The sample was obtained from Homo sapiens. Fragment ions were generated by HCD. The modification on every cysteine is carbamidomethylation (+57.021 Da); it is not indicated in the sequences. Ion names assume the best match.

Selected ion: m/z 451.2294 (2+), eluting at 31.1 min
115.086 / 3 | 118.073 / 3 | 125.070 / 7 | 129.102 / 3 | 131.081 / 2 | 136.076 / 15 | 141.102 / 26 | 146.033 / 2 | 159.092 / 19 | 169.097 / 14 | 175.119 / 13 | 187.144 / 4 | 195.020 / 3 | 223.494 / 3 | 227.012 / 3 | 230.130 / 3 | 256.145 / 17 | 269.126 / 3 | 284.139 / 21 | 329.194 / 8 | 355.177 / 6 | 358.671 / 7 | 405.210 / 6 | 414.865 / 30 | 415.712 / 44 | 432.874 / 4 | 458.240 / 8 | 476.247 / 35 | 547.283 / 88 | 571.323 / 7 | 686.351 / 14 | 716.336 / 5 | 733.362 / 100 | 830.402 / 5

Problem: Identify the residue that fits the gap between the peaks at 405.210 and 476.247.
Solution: The residue mass of alanine (A) is 71.037, which matches the gap of 71.037.

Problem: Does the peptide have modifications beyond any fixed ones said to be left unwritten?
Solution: Modifications to report: none.

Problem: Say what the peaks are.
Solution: 175.119 is y1 +R, 405.210 is y3 +TE, 476.247 is y4 +A, 547.283 is y5 +A, 733.362 is y6 +W, 415.712 is y7++ +P, 169.097 is b2 +AP, 355.177 is b3 +W, 458.240 is y4-H2O, 716.336 is y6-NH3, 358.671 is y6-NH3++, 141.102 is a2, 256.145 is PW-CO internal, 284.139 is PW internal, 159.092 is imm(W)

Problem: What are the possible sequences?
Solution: APWAATER, firm

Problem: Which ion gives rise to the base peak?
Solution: m/z 733.362 is y6: the last 6 residues (WAATER), charge 1+.

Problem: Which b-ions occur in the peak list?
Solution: b2 and b3.

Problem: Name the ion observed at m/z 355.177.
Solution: The ion at m/z 355.177 is b3, corresponding to the first 3 residues (APW), charge 1+.

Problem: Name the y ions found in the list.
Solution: y1, y3, y4, y5, y6 and y7.